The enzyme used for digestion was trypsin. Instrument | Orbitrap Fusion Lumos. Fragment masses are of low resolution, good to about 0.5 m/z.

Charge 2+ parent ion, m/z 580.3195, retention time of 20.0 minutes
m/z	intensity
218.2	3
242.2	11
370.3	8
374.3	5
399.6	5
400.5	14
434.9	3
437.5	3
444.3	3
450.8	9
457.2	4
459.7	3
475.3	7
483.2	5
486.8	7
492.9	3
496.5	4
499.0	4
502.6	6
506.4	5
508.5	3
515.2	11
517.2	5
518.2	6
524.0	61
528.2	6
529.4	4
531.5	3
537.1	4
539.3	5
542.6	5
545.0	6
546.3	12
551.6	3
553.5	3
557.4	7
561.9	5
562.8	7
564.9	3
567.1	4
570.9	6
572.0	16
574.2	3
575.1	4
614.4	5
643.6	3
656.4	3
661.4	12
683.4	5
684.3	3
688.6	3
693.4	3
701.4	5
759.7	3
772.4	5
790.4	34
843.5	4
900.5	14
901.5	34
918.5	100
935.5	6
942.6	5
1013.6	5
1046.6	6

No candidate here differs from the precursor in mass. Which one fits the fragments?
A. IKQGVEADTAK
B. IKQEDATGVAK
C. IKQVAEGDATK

The answer is B, IKQEDATGVAK.

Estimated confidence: confident, 99%
Assigned peaks: {"y2": 218.2, "b2": 242.2, "b3": 370.3, "y4": 374.3, "y9-H2O(2+)": 450.8, "y5-H2O": 457.2, "y9(2+)": 459.7, "y5": 475.3, "y10(2+)": 524.0, "y6": 546.3, "b5": 614.4, "y7": 661.4, "y8-H2O": 772.4, "y8": 790.4, "b8": 843.5, "y9-H2O": 900.5, "y9-NH3": 901.5, "y9": 918.5, "b9": 942.6, "b10": 1013.6, "y10": 1046.6}